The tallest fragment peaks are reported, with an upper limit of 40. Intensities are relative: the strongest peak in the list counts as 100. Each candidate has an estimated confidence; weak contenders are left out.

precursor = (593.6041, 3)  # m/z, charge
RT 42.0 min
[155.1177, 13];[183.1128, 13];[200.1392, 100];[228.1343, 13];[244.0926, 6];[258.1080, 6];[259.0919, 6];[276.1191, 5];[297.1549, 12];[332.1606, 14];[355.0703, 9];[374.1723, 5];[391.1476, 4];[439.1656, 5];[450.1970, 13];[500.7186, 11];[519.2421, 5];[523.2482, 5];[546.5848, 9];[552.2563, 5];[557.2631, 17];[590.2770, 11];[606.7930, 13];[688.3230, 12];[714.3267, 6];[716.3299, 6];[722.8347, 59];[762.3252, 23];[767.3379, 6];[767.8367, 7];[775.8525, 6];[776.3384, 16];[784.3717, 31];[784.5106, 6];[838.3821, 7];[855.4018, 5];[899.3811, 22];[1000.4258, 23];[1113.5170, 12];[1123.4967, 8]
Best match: not identified

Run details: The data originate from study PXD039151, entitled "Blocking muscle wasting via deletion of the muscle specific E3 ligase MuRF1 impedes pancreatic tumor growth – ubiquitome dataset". organism=Mus musculus. The study asks whether the muscle-specific E3 ubiquitin ligase MuRF1 is required for muscle wasting caused by pancreatic cancer. Wild-type and MuRF1 knockout mice received orthotopic KPC pancreatic tumor cells or saline (sham), and tibialis anterior muscles were collected over tumor progression. This dataset covers the ubiquitinome, measured on pooled muscle samples per group. Sample conditions: material: tibialis anterior muscle (pooled); extract: diGly (K-ε-GG) ubiquitin remnant peptide enrichment. The digestion used trypsin. MS instrument: Orbitrap Fusion Lumos | fragmentation: HCD.